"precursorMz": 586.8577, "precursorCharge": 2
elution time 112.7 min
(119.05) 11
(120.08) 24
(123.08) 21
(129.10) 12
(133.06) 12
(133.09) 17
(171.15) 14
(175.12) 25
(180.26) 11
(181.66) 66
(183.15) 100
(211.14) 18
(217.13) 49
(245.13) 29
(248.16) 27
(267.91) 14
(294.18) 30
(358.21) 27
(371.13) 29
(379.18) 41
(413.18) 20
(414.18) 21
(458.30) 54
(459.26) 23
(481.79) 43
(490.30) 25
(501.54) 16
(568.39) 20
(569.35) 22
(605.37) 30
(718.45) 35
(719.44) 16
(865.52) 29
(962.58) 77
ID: PLPFLFPLTK
Match confidence: firm
Next best: none found
PTMs: none
Calculated mass: 1171.7005 Da
Share of listed intensity explained: 60%
Species: Mycobacterium tuberculosis
Observed mass: 1171.701 Da
Annotation: F immonium (120.08), y1-H2O (129.10), a2 (183.15), b2 (211.14), internal PF-CO (217.13), internal PF (245.13), y2 (248.16), y5-H2O++ (294.18), internal LPF (358.21), y4 (458.30), internal FPLT (459.26), y8++ (481.79), y5 (605.37), y6 (718.45), y7 (865.52), y8 (962.58)

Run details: The sample was prepared from Mycobacterium tuberculosis H37Rv. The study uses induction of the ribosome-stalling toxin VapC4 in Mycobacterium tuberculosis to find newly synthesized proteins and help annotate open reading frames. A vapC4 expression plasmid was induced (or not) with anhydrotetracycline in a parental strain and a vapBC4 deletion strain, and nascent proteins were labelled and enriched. Protease used: trypsin. The instrument in this experiment was Orbitrap Eclipse.